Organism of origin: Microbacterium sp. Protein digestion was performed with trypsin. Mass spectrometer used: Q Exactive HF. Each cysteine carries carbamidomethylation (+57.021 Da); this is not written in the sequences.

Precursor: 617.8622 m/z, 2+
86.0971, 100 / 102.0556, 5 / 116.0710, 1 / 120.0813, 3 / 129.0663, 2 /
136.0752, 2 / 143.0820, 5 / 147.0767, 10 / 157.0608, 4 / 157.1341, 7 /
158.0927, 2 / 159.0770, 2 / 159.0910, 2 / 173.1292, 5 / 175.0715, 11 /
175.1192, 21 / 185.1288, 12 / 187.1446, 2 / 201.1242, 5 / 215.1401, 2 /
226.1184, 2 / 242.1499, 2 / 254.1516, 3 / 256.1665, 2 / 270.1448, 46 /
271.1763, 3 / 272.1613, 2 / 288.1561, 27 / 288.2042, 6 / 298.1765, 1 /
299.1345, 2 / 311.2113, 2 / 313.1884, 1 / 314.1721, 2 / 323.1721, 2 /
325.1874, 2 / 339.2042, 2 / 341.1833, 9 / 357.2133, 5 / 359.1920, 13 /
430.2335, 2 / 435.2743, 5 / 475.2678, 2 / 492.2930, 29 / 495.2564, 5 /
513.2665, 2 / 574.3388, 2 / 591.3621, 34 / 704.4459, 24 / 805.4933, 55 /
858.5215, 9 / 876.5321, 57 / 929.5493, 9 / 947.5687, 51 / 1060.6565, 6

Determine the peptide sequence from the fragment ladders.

With m/z 617.8622 and charge 2+, the precursor has a neutral mass of 1233.710 Da.

y ions: C-terminus first, starting mass water plus a proton (19.018):
y1 175.1192: +156.1014 = R
y2 288.2042: +113.0850 = L/I
y3 435.2743: +147.0701 = F
y4 492.2930: +57.0187 = G
y5 591.3621: +99.0691 = V
y6 704.4459: +113.0838 = L/I
y7 805.4933: +101.0474 = T
y8 876.5321: +71.0388 = A
y9 947.5687: +71.0366 = A
y10 1060.6565: +113.0878 = L/I
Remaining mass between the last y ion and MH+: 174.06 = a mass that would fit S + S

b series, read from the N-terminus, beginning at a proton (1.007):
b2 175.0715: +174.0642 = a mass that would fit S + S
b3 288.1561: +113.0846 = L/I
b4 359.1920: +71.0359 = A
b5 430.2335: +71.0415 = A

Partial sequence: [174.0642]LAATLVGFLR. L = Leu or Ile.

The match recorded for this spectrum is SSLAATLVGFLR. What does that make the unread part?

174.0642 = SS (calculated 174.064)
Whole peptide: calculated 1233.708 Da, measured 1233.710.

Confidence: 0.99
Explained peaks: imm. L/I = 86.0971, imm. F = 120.0813, internal AA = 143.0820, a2 = 147.0767, b2-H2O = 157.0608, internal LA-CO = 157.1341, y1-NH3 = 158.0927, internal SL-CO = 173.1292, b2 = 175.0715, y1 = 175.1192, internal LA = 185.1288, internal TL-CO = 187.1446, internal SL = 201.1242, internal TL = 215.1401, internal SLA-H2O = 254.1516, internal LAA = 256.1665, b3-H2O = 270.1448, y2-NH3 = 271.1763, internal SLA = 272.1613, b3 = 288.1561, y2 = 288.2042, b4-H2O = 341.1833, internal LAAT = 357.2133, b4 = 359.1920, b5 = 430.2335, y3 = 435.2743, y4-NH3 = 475.2678, y4 = 492.2930, b6-H2O = 513.2665, y5 = 591.3621, y6 = 704.4459, y7 = 805.4933, y8-H2O = 858.5215, y8 = 876.5321, y9-H2O = 929.5493, y9 = 947.5687, y10 = 1060.6565